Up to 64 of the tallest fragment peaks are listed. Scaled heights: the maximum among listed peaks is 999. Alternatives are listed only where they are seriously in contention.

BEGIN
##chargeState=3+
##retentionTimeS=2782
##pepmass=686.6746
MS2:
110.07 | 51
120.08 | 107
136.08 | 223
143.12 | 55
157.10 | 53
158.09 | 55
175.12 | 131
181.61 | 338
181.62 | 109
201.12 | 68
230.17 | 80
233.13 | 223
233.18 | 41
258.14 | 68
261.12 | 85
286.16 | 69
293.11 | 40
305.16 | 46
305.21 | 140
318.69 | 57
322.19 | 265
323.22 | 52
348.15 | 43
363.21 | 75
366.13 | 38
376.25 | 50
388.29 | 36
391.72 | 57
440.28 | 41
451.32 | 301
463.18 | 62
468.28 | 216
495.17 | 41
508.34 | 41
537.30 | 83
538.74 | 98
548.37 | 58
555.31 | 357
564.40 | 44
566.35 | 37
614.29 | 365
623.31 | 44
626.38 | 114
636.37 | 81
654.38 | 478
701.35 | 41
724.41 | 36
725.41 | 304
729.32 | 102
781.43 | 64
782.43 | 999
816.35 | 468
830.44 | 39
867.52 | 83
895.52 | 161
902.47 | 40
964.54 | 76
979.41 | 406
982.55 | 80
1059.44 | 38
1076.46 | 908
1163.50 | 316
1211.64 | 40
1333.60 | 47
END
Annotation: 175.12 (y1); 322.19 (y2); 614.29 (y4); 729.32 (y5); 816.35 (y6); 979.41 (y7); 1076.46 (y8); 538.74 (y8^2); 1163.50 (y9); 1333.60 (y11); 468.28 (b1); 555.31 (b2); 654.38 (b3); 725.41 (b4); 782.43 (b5); 895.52 (b6); 982.55 (b7); 158.09 (y1-NH3); 305.16 (y2-NH3); 1059.44 (y8-NH3); 537.30 (b2-H2O); 636.37 (b3-H2O); 964.54 (b7-H2O); 440.28 (a1); 626.38 (a3); 867.52 (a6); 201.12 (int LS); 233.13 (int PY-CO); 258.14 (int SVA); 261.12 (int PY); 293.11 (int YE); 348.15 (int SPY); 366.13 (int YSD); 463.18 (int PYSD); 495.17 (int SDYE); 120.08 (imm F); 136.08 (imm Y); 305.21 (whole tag)
Proposed peptide: (+304.21)-YSVAGLSPYSDYEFR, high
Chemical formula: C89[13C]7H137N19[15N]2O29
Monoisotopic mass: 2057.0067 Da
Share of listed intensity explained: 80%
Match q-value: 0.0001
Protein's organism: Homo sapiens
Order not fixed by the main ion series: Y12-E13

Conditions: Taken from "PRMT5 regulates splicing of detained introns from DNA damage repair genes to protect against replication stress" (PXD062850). Sample organism: Homo sapiens. Sample details: material: Merkel cell carcinoma cells. Digestion was done with trypsin. Spectra from Orbitrap Eclipse, fragmentation method HCD.